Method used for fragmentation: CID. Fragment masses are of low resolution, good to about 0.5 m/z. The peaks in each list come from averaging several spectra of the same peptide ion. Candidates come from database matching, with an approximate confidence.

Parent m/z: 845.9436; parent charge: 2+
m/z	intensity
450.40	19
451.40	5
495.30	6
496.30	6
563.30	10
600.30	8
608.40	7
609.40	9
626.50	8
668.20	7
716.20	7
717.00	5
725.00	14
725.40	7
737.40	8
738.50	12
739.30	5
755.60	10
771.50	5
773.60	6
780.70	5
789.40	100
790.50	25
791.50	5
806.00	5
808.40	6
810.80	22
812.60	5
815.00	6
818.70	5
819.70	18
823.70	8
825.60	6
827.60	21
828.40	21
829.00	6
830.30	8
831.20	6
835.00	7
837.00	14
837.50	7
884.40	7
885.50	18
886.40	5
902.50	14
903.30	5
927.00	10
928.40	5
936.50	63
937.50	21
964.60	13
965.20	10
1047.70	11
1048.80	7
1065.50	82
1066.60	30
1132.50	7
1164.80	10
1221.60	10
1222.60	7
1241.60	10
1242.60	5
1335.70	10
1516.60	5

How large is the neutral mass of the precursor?
From (m/z − 1.00728) × 2 we get 1689.873 Da.

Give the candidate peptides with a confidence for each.
IELNGVEFPEIQFR
How sure: 99%

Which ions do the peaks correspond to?
450.40 [y3], 563.30 [y4], 789.40 [y6], 936.50 [y7], 1065.50 [y8], 1221.60 [y10], 1335.70 [y11], 725.00 [y12 2+], 626.50 [b6], 902.50 [b8], 1241.60 [b11], 771.50 [y6-H2O], 608.40 [b6-H2O], 609.40 [b6-NH3], 737.40 [b7-H2O], 884.40 [b8-H2O], 885.50 [b8-NH3], 837.00 [parent-H2O 2+], 451.40 [y3 M+1], 790.50 [y6 M+1], 886.40 [b8-NH3 M+1], 937.50 [y7 M+1], 1066.60 [y8 M+1], 1222.60 [y10 M+1], 1242.60 [b11 M+1]

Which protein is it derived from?
INSIG family protein (ins1, Q9Y7R5), residues 246 to 259.